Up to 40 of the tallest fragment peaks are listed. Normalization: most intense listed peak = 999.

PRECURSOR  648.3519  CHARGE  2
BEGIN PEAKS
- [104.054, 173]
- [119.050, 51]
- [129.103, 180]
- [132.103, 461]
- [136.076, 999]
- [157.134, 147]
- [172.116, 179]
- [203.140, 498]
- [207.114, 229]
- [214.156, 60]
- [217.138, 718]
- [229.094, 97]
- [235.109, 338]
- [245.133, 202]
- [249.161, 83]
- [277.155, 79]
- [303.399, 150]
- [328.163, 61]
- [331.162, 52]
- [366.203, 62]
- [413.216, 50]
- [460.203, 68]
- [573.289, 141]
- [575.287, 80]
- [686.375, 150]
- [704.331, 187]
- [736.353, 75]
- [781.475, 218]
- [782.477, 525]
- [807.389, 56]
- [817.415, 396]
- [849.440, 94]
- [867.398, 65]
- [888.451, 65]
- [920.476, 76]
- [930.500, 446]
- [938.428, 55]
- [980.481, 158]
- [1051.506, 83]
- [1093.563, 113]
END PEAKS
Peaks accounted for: 104.054 imm. M; 132.103 y1; 136.076 imm. Y; 203.140 y2; 207.114 internal-YA-CO; 217.138 a2; 235.109 internal-YA; 245.133 b2; 249.161 internal-IY-CO; 277.155 internal-IY; 331.162 internal-SDK; 366.203 y3; 460.203 internal-SDKE; 575.287 b5; 704.331 b6; 817.415 b7; 930.500 b8; 1093.563 b9
First choice: MLSDKEIIYAL (99%)
PTMs: none
Backbone bonds with an ion: 7 of 10
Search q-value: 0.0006
Measured neutral mass: 1294.689 Da
Order not shown by the fragments: M1-L2, S3-K5

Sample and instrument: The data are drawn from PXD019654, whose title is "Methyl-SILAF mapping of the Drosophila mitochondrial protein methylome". Taxon: Drosophila melanogaster. Larvae grown on holidic food with light or isotope-labelled serine; total larval proteins reduced, alkylated, trypsin-digested, desalted on C18; LC-MS/MS on Q Exactive HF. Digestion: trypsin. The technique used to fragment the peptides was HCD.